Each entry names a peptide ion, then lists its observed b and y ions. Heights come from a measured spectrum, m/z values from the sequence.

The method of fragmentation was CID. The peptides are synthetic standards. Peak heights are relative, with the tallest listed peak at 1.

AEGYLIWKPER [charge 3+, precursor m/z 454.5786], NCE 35
> 152.584 0.01 = y(2)++
> 175.119 0.01 = y(1)
> 201.087 0.07 = b(2)
> 201.111 0.07 = y(3)++
> 258.108 0.01 = b(3)
> 265.158 0.01 = y(4)++
> 304.162 0.01 = y(2)
> 358.198 0.01 = y(5)++
> 401.214 0.01 = y(3)
> 414.740 0.01 = y(6)++
> 421.172 0.01 = b(4)
> 471.282 0.02 = y(7)++
> 481.261 0.01 = b(8)++
> 529.309 0.01 = y(4)
> 534.256 0.01 = b(5)
> 552.814 0.02 = y(8)++
> 581.324 1.00 = y(9)++
> 594.308 0.01 = b(10)++
> 645.846 0.07 = y(10)++
> 647.340 0.01 = b(6)
> 715.389 0.01 = y(5)
> 828.473 0.01 = y(6)
> 833.419 0.01 = b(7)
> 941.557 0.01 = y(7)
> 961.514 0.01 = b(8)

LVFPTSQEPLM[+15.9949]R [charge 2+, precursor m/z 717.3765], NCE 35
> 213.160 0.02 = b(2)
> 322.154 0.01 = y(2)
> 360.228 0.05 = b(3)
> 395.200 0.01 = y(6)++
> 435.238 0.01 = y(3)
> 438.716 0.01 = y(7)++
> 457.281 0.01 = b(4)
> 489.240 0.01 = y(8)++
> 532.291 0.13 = y(4)
> 537.766 0.65 = y(9)++
> 558.329 0.01 = b(5)
> 611.300 1.00 = y(10)++
> 645.361 0.02 = b(6)
> 660.834 0.01 = y(11)++
> 661.334 0.07 = y(5)
> 773.419 0.03 = b(7)
> 789.392 0.04 = y(6)
> 876.424 0.04 = y(7)
> 902.462 0.06 = b(8)
> 977.472 0.02 = y(8)
> 999.515 0.01 = b(9)
> 1074.525 0.30 = y(9)
> 1112.599 0.01 = b(10)
> 1221.593 0.04 = y(10)
> 1259.634 0.01 = b(11)
> 1320.662 0.01 = y(11)

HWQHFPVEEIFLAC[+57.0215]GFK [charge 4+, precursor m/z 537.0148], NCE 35
> 176.105 0.01 = y(3)++
> 197.093 0.01 = b(4)+++
> 246.115 0.01 = b(5)+++
> 256.120 0.01 = y(4)++
> 278.466 0.01 = b(6)+++
> 291.639 0.05 = y(5)++
> 294.181 0.03 = y(2)
> 295.135 0.02 = b(4)++
> 311.489 0.02 = b(7)+++
> 324.146 0.01 = b(2)
> 348.181 0.16 = y(6)++
> 351.203 0.08 = y(3)
> 354.503 0.02 = b(8)+++
> 368.669 0.03 = b(5)++
> 397.517 0.03 = b(9)+++
> 417.196 0.03 = b(6)++
> 421.715 0.42 = y(7)++
> 435.212 0.12 = b(10)+++
> 452.204 0.13 = b(3)
> 478.257 0.05 = y(8)++
> 484.235 0.01 = b(11)+++
> 511.233 0.21 = y(4)
> 521.930 0.27 = b(12)+++
> 542.778 0.01 = y(9)++
> 545.609 0.06 = b(13)+++
> 565.285 0.01 = y(14)+++
> 582.270 0.45 = y(5)
> 589.263 0.02 = b(4)
> 595.773 0.53 = b(9)++
> 607.300 0.02 = y(10)++
> 617.959 0.07 = b(15)+++
> 652.315 1.00 = b(10)++
> 666.982 0.13 = b(16)+++
> 669.998 0.03 = y(16)+++
> 695.354 0.34 = y(6)
> 705.360 0.04 = y(12)++
> 725.849 0.77 = b(11)++
> 736.331 0.03 = b(5)
> 778.895 0.02 = y(13)++
> 782.391 0.14 = b(12)++
> 817.909 0.03 = b(13)++
> 833.384 0.02 = b(6)
> 842.423 0.13 = y(7)
> 847.424 0.02 = y(14)++
> 897.925 0.01 = b(14)++
> 911.453 0.01 = y(15)++
> 932.453 0.01 = b(7)
> 955.507 0.01 = y(8)
> 999.970 0.01 = b(16)++
> 1004.493 0.01 = y(16)++
> 1190.538 0.01 = b(9)

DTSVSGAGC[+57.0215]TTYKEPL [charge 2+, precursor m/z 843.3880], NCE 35
> 304.114 0.01 = b(3)
> 358.197 0.04 = y(3)
> 403.182 0.02 = b(4)
> 486.292 0.12 = y(4)
> 490.214 0.02 = b(5)
> 506.244 0.01 = y(8)++
> 547.236 0.02 = b(6)
> 570.274 0.02 = y(10)++
> 618.273 0.03 = b(7)
> 642.300 0.03 = y(12)++
> 649.356 0.06 = y(5)
> 664.793 0.04 = b(13)++
> 675.294 0.03 = b(8)
> 691.835 0.03 = y(13)++
> 729.314 0.13 = b(14)++
> 735.351 0.10 = y(14)++
> 750.403 0.05 = y(6)
> 777.841 0.31 = b(15)++
> 785.875 0.33 = y(15)++
> 835.325 0.20 = b(9)
> 851.451 0.02 = y(7)
> 936.373 0.02 = b(10)
> 1011.482 0.04 = y(8)
> 1037.420 0.06 = b(11)
> 1068.503 0.12 = y(9)
> 1139.540 0.02 = y(10)
> 1196.562 0.10 = y(11)
> 1200.484 0.09 = b(12)
> 1283.594 0.09 = y(12)
> 1328.579 0.16 = b(13)
> 1382.662 0.01 = y(13)
> 1457.621 1.00 = b(14)
> 1469.694 0.01 = y(14)

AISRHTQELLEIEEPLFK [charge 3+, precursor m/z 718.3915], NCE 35
> 204.136 0.01 = y(3)++
> 272.160 0.01 = b(3)
> 283.164 0.01 = b(5)++
> 294.181 0.03 = y(2)
> 333.688 0.01 = b(6)++
> 381.705 0.01 = y(6)++
> 397.717 0.03 = b(7)++
> 407.265 0.02 = y(3)
> 428.262 0.01 = b(4)
> 438.247 0.01 = y(7)++
> 462.238 0.26 = b(8)++
> 502.769 0.01 = y(8)++
> 504.318 0.28 = y(4)
> 518.780 0.47 = b(9)++
> 559.311 0.02 = y(9)++
> 565.320 0.03 = b(5)
> 575.322 0.60 = b(10)++
> 633.361 0.23 = y(5)
> 639.844 1.00 = b(11)++
> 666.368 0.02 = b(6)
> 696.386 0.38 = b(12)++
> 744.403 0.03 = y(12)++
> 760.907 0.29 = b(13)++
> 762.403 0.51 = y(6)
> 794.427 0.02 = b(7)
> 825.428 0.33 = b(14)++
> 863.457 0.01 = y(14)++
> 873.955 0.02 = b(15)++
> 875.487 0.32 = y(7)
> 923.469 0.13 = b(8)
> 930.497 0.06 = b(16)++
> 941.507 0.01 = y(15)++
> 985.023 0.03 = y(16)++
> 1004.530 0.60 = y(8)
> 1036.553 0.05 = b(9)
> 1041.565 0.01 = y(17)++
> 1117.614 0.17 = y(9)
> 1149.637 0.04 = b(10)
> 1230.698 0.01 = y(10)
> 1278.680 0.01 = b(11)
> 1359.741 0.01 = y(11)
> 1649.849 0.01 = b(14)

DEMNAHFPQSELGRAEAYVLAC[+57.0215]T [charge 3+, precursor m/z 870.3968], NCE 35
> 245.077 0.01 = b(2)
> 280.096 0.02 = y(2)
> 351.133 0.01 = y(3)
> 376.117 0.01 = b(3)
> 423.166 0.01 = b(7)++
> 464.217 0.02 = y(4)
> 490.160 0.01 = b(4)
> 535.722 0.01 = b(9)++
> 561.197 0.01 = b(5)
> 563.286 0.01 = y(5)
> 577.287 0.01 = y(10)++
> 579.238 0.01 = b(10)++
> 643.759 0.01 = b(11)++
> 662.340 0.01 = y(12)++
> 698.256 0.01 = b(6)
> 700.301 0.01 = b(12)++
> 726.349 0.01 = y(6)
> 728.812 0.01 = b(13)++
> 770.377 0.01 = y(14)++
> 797.386 0.01 = y(7)
> 806.862 0.01 = b(14)++
> 834.406 1.00 = y(15)++
> 842.381 0.01 = b(15)++
> 845.325 0.01 = b(7)
> 906.902 0.04 = b(16)++
> 926.429 0.01 = y(8)
> 942.377 0.06 = b(8)
> 942.421 0.06 = b(17)++
> 956.467 0.01 = y(17)++
> 997.466 0.01 = y(9)
> 1023.952 0.15 = b(18)++
> 1024.997 0.04 = y(18)++
> 1060.515 0.01 = y(19)++
> 1070.436 0.01 = b(9)
> 1073.487 0.34 = b(19)++
> 1117.537 0.01 = y(20)++
> 1130.029 0.24 = b(20)++
> 1153.567 0.01 = y(10)
> 1157.468 0.01 = b(10)
> 1165.547 0.38 = b(21)++
> 1210.589 0.01 = y(11)
> 1245.562 0.02 = b(22)++
> 1247.578 0.01 = y(22)++
> 1286.511 0.01 = b(11)
> 1323.673 0.01 = y(12)
> 1399.595 0.01 = b(12)
> 1456.616 0.01 = b(13)
> 1539.747 0.01 = y(14)
> 1612.717 0.01 = b(14)
> 1667.806 0.01 = y(15)

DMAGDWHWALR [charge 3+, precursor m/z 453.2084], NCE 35
> 175.119 0.01 = y(1)
> 180.124 0.01 = y(3)++
> 247.075 0.15 = b(2)
> 273.163 0.01 = y(4)++
> 288.203 0.01 = y(2)
> 318.112 0.04 = b(3)
> 341.693 0.01 = y(5)++
> 359.240 0.01 = y(3)
> 375.133 0.06 = b(4)
> 407.153 0.02 = b(7)++
> 434.732 0.16 = y(6)++
> 490.160 0.01 = b(5)
> 492.246 0.03 = y(7)++
> 500.193 0.01 = b(8)++
> 520.757 0.30 = y(8)++
> 545.319 0.01 = y(4)
> 556.275 1.00 = y(9)++
> 592.253 0.01 = b(10)++
> 621.795 0.01 = y(10)++
> 676.240 0.01 = b(6)
> 682.378 0.01 = y(5)
> 868.458 0.01 = y(6)

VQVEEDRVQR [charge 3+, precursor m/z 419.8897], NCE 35
> 152.092 0.01 = y(2)++
> 175.119 0.01 = y(1)
> 201.627 0.01 = y(3)++
> 228.134 0.10 = b(2)
> 279.677 0.01 = y(4)++
> 303.178 0.01 = y(2)
> 327.203 0.02 = b(3)
> 337.191 0.05 = y(5)++
> 401.712 0.02 = y(6)++
> 402.246 0.02 = y(3)
> 428.712 0.01 = b(7)++
> 456.245 0.01 = b(4)
> 466.233 0.12 = y(7)++
> 515.767 1.00 = y(8)++
> 542.275 0.01 = b(9)++
> 558.347 0.01 = y(4)
> 579.797 0.13 = y(9)++
> 585.288 0.01 = b(5)
> 700.315 0.01 = b(6)
> 802.417 0.01 = y(6)
> 856.416 0.01 = b(7)

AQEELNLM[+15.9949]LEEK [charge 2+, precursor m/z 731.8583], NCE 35
> 276.155 0.11 = y(2)
> 329.146 0.16 = b(3)
> 405.198 0.17 = y(3)
> 446.726 0.01 = y(7)++
> 458.188 0.17 = b(4)
> 518.282 0.54 = y(4)
> 567.789 0.03 = y(9)++
> 571.272 0.25 = b(5)
> 632.310 0.19 = y(10)++
> 665.317 0.75 = y(5)
> 685.315 0.17 = b(6)
> 696.340 0.11 = y(11)++
> 778.401 0.49 = y(6)
> 798.399 0.27 = b(7)
> 892.444 0.98 = y(7)
> 945.435 0.21 = b(8)
> 1005.529 0.67 = y(8)
> 1058.519 0.20 = b(9)
> 1134.571 0.52 = y(9)
> 1187.561 0.26 = b(10)
> 1263.614 1.00 = y(10)
> 1316.604 0.29 = b(11)

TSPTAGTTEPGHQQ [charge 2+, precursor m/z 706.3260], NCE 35
> 275.135 0.01 = y(2)
> 286.140 0.01 = b(3)
> 387.187 0.01 = b(4)
> 412.194 0.01 = y(3)
> 449.207 0.01 = y(8)++
> 458.225 0.02 = b(5)
> 469.215 0.01 = y(4)
> 477.717 0.01 = y(9)++
> 513.236 0.01 = y(10)++
> 515.246 0.01 = b(6)
> 566.268 0.35 = y(5)
> 569.262 0.01 = b(12)++
> 612.286 1.00 = y(12)++
> 616.294 0.02 = b(7)
> 633.291 0.01 = b(13)++
> 655.802 0.01 = y(13)++
> 695.311 0.03 = y(6)
> 717.341 0.01 = b(8)
> 796.358 0.05 = y(7)
> 846.384 0.13 = b(9)
> 897.406 0.03 = y(8)
> 943.437 0.01 = b(10)
> 954.428 0.14 = y(9)
> 1000.458 0.01 = b(11)
> 1025.465 0.03 = y(10)
> 1126.512 0.01 = y(11)
> 1137.517 0.01 = b(12)
> 1223.565 0.02 = y(12)
> 1265.576 0.01 = b(13)
> 1310.597 0.01 = y(13)

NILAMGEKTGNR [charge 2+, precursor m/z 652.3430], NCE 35
> 228.134 0.13 = b(2)
> 289.162 0.01 = y(2)
> 341.218 0.27 = b(3)
> 346.183 0.07 = y(3)
> 381.199 0.02 = y(7)++
> 412.255 0.17 = b(4)
> 429.231 0.01 = b(8)++
> 447.231 0.29 = y(4)
> 482.237 0.19 = y(9)++
> 508.266 0.01 = b(10)++
> 538.779 1.00 = y(10)++
> 543.296 0.10 = b(5)
> 565.287 0.01 = b(11)++
> 575.326 0.21 = y(5)
> 595.322 0.07 = y(11)++
> 600.317 0.10 = b(6)
> 704.369 0.10 = y(6)
> 729.360 0.06 = b(7)
> 761.390 0.61 = y(7)
> 857.455 0.02 = b(8)
> 892.431 0.55 = y(8)
> 958.503 0.05 = b(9)
> 963.468 0.61 = y(9)
> 1015.524 0.01 = b(10)
> 1076.552 0.38 = y(10)
> 1129.567 0.02 = b(11)
> 1189.636 0.01 = y(11)

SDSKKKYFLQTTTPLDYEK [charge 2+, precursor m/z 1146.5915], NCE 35
> 418.193 0.01 = b(4)
> 439.219 0.17 = y(3)
> 546.288 0.07 = b(5)
> 549.303 0.01 = b(9)++
> 554.246 0.07 = y(4)
> 654.838 0.01 = y(11)++
> 667.330 0.01 = y(5)
> 674.383 0.09 = b(6)
> 728.372 0.01 = y(12)++
> 764.383 0.52 = y(6)
> 809.904 0.01 = y(13)++
> 837.446 0.15 = b(7)
> 865.430 0.12 = y(7)
> 869.972 0.03 = b(15)++
> 873.951 0.03 = y(14)++
> 927.486 0.17 = b(16)++
> 937.999 0.17 = y(15)++
> 966.478 0.13 = y(8)
> 984.515 0.18 = b(8)
> 1002.046 0.05 = y(16)++
> 1009.017 0.16 = b(17)++
> 1045.562 1.00 = y(17)++
> 1067.526 0.27 = y(9)
> 1073.539 0.54 = b(18)++
> 1097.599 0.34 = b(9)
> 1195.584 0.08 = y(10)
> 1225.658 0.21 = b(10)
> 1308.668 0.25 = y(11)
> 1326.705 0.15 = b(11)
> 1427.753 0.11 = b(12)
> 1455.737 0.31 = y(12)
> 1528.801 0.39 = b(13)
> 1618.800 0.39 = y(13)
> 1625.853 0.01 = b(14)
> 1738.937 0.06 = b(15)
> 1746.895 0.18 = y(14)
> 1853.964 0.32 = b(16)
> 1874.990 0.05 = y(15)

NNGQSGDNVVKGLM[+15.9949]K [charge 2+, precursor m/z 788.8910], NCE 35
> 229.093 0.06 = b(2)
> 286.115 0.11 = b(3)
> 294.148 0.18 = y(2)
> 407.232 0.07 = y(3)
> 414.173 0.18 = b(4)
> 452.768 0.08 = y(8)++
> 464.254 0.66 = y(4)
> 501.205 0.15 = b(5)
> 510.281 0.09 = y(9)++
> 557.268 0.06 = b(11)++
> 558.227 0.09 = b(6)
> 582.308 0.12 = y(11)++
> 585.779 0.24 = b(12)++
> 592.349 0.72 = y(5)
> 642.321 0.42 = b(13)++
> 646.337 0.29 = y(12)++
> 673.254 0.57 = b(7)
> 674.848 0.92 = y(13)++
> 691.417 0.65 = y(6)
> 715.838 0.28 = b(14)++
> 731.870 0.45 = y(14)++
> 886.365 0.27 = b(9)
> 904.528 1.00 = y(8)
> 985.433 0.25 = b(10)
> 1019.555 0.11 = y(9)
> 1076.577 0.50 = y(10)
> 1113.528 0.20 = b(11)
> 1163.609 0.73 = y(11)
> 1170.550 0.06 = b(12)
> 1283.634 0.46 = b(13)
> 1291.667 0.04 = y(12)
> 1348.689 0.13 = y(13)
> 1430.669 0.14 = b(14)